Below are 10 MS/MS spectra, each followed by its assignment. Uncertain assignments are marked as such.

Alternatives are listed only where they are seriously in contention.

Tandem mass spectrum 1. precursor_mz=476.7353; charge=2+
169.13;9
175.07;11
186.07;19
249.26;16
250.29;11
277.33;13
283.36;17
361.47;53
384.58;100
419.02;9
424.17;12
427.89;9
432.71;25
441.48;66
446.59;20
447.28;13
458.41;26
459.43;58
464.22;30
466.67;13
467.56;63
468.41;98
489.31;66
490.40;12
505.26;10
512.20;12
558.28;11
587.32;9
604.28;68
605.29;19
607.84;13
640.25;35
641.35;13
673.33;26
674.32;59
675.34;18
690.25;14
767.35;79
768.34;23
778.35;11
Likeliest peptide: ANYDKWR - probable
Monoisotopic mass: 951.4563 Da
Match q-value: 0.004
Peak assignments:
y1+ 175.07
y3+ 489.31
y4+ 604.28
y5+ 767.35
y6++ 441.48
b2+ 186.07
b4+ 464.22
b6+ 778.35
y4-NH3+ 587.32
b2-NH3+ 169.13
p-H2O++ 467.56
y3+ isotope 490.40
y4+ isotope 605.29
y5+ isotope 768.34

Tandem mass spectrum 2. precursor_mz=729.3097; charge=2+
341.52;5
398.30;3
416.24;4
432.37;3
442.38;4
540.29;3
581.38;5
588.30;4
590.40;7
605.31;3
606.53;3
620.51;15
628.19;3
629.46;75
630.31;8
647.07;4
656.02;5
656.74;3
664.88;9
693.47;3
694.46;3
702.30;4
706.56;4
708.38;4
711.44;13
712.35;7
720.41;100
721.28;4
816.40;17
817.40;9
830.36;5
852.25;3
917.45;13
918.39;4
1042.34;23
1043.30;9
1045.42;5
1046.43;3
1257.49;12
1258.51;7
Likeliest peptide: EC[Methylthio]HPDKNPSAGEK - confident
Monoisotopic mass: 1456.6075 Da
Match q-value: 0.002
Peak assignments:
y6+ 588.30
y7+ 702.30
y8+ 830.36
y10+ 1042.34
y11++ 590.40
y12++ 664.88
b5+ 628.19
b7-H2O+ 852.25
p-H2O++ 720.41
y10+ isotope 1043.30

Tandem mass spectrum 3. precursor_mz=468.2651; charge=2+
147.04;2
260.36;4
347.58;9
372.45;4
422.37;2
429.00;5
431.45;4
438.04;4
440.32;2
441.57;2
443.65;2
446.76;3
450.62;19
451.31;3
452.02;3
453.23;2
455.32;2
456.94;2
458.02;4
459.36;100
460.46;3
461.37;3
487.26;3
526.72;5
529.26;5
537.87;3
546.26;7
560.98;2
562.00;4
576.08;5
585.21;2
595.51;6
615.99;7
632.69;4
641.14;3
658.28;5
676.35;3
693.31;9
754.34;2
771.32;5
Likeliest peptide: none found

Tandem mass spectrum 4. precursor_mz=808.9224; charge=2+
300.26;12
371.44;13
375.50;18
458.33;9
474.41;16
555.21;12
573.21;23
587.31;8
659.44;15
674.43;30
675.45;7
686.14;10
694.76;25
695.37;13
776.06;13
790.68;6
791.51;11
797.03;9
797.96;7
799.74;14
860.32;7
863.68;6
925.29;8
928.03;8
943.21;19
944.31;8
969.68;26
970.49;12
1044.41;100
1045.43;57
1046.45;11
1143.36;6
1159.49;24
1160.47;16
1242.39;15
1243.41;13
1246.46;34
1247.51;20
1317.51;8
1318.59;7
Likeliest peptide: no peptide assigned

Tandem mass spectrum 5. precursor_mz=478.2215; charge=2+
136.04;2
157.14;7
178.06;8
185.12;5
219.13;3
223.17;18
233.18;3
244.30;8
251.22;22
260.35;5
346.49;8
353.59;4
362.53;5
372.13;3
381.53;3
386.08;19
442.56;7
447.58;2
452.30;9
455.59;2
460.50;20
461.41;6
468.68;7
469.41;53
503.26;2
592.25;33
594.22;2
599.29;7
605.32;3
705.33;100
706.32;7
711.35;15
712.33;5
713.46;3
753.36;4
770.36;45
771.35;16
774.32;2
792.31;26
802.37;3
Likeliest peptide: YSLDDNTK - likely
Peak assignments:
y5+ 592.25
y6+ 705.33
b2+ 251.22
b5+ 594.22
y7-H2O+ 774.32
b2-H2O+ 233.18
a2+ 223.17
y7+ or b7-NH3+ 792.31
p-H2O++ 469.41
y6+ isotope 706.32

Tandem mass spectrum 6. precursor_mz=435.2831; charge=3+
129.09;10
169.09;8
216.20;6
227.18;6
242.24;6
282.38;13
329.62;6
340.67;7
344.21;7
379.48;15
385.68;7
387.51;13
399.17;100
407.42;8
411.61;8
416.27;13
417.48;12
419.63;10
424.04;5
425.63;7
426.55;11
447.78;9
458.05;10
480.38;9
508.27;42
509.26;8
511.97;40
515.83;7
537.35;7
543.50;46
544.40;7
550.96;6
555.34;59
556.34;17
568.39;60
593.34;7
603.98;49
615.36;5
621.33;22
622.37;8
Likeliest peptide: PALPEIKPIVVK - probable
Monoisotopic mass: 1302.8275 Da
Peak assignments:
y5+ 555.34
y7++ 399.17
y9++ 511.97
y10++ 568.39
y10+++ 379.48
y11++ 603.98
b2+ 169.09
b5+ 508.27
b6+ 621.33
b9++ 480.38
y1-H2O+ 129.09
y5-H2O+ 537.35
b5+ isotope 509.26
y5+ isotope 556.34
b6+ isotope 622.37

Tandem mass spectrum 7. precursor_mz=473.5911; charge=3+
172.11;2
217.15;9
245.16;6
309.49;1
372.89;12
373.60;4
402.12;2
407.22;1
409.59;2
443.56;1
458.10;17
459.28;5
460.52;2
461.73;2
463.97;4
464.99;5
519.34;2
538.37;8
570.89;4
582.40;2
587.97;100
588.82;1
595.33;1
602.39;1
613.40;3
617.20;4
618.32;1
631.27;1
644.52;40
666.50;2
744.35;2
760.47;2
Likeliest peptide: no peptide assigned

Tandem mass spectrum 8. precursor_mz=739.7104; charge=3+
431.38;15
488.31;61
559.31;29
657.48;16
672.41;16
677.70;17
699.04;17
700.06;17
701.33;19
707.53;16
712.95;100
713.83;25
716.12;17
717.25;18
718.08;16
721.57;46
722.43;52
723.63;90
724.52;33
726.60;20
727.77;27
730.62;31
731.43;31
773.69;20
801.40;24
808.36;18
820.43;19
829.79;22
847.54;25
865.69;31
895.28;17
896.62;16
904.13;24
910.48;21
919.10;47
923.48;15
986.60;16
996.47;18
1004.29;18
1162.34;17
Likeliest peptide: no confident match

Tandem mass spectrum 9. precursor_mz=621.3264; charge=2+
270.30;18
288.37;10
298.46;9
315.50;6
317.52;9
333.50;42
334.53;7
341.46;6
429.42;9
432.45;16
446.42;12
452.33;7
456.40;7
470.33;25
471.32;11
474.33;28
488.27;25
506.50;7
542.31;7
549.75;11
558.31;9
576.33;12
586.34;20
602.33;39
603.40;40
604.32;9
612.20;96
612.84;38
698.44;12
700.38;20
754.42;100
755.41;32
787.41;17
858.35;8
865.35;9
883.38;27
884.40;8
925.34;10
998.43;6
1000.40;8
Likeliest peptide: [Acetyl]-TSKEPAPGDGIK - probable
Monoisotopic mass: 1240.6299 Da
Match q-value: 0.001
Peak assignments:
y4+ 432.45
y6+ 586.34
y8+ 754.42
y9+ 883.38
y10++ 506.50
y11++ 549.75
b4+ 488.27
b9+ 925.34
b4-H2O+ 470.33
p-H2O++ 612.20
b4-H2O+ isotope 471.32
y8+ isotope 755.41
y9+ isotope 884.40

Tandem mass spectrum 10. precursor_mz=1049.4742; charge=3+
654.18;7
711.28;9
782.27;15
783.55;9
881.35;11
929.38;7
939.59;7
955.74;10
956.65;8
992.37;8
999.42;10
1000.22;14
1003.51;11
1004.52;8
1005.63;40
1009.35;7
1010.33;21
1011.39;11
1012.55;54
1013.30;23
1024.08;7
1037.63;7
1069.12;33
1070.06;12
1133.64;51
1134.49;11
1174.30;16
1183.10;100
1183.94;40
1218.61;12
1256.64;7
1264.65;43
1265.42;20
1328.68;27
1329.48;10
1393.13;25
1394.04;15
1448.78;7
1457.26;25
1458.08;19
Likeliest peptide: unassigned

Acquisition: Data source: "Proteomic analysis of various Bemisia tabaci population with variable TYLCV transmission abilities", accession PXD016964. Sample source (organism): Bemisia tabaci. The sample: material: whole adult insects; medium: cotton seedlings. Proteolysis was carried out with trypsin. Instrument for these spectra: LTQ Orbitrap Velos. Fragment tolerance: 0.5 m/z.